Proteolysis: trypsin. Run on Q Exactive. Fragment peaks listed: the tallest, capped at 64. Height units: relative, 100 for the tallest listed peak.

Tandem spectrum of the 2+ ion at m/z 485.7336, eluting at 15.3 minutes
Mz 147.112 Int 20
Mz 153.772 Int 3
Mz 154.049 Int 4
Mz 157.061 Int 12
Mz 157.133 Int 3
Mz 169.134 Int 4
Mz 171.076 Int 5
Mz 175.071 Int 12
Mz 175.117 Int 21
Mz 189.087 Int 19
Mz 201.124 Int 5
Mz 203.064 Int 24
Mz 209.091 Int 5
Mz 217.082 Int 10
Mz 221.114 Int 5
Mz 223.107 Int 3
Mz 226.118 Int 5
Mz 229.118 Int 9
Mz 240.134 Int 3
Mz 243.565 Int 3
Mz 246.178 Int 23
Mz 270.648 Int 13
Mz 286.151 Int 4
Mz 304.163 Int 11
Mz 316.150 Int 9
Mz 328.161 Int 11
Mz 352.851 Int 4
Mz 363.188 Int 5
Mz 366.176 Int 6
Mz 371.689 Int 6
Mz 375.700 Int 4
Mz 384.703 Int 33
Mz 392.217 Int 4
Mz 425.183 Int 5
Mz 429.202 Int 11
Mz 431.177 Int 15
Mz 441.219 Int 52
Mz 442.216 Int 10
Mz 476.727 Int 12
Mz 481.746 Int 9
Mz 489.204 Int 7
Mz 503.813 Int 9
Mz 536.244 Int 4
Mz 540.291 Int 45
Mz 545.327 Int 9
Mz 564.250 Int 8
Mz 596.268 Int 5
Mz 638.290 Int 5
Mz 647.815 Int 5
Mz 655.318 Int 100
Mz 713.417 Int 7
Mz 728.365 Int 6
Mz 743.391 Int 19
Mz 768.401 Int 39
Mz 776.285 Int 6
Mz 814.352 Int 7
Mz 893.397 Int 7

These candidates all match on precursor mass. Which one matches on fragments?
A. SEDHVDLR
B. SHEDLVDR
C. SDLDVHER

Candidate C, SDLDVHER. Matches (b and y ions) = 3 for A, 2 for B and 13 for C.

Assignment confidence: firm
What each peak is: 175.071: a2; 175.117: y1; 201.124: internal DL-CO; 203.064: b2; 229.118: internal DL; 270.648: y4(2+); 286.151: y2-H2O; 304.163: y2; 316.150: b3; 328.161: y5(2+); 366.176: internal VHE; 375.700: y6-H2O(2+); 384.703: y6(2+); 431.177: b4; 441.219: y3; 442.216: y7(2+); 476.727: prec-H2O(2+); 540.291: y4; 638.290: y5-NH3; 655.318: y5; 768.401: y6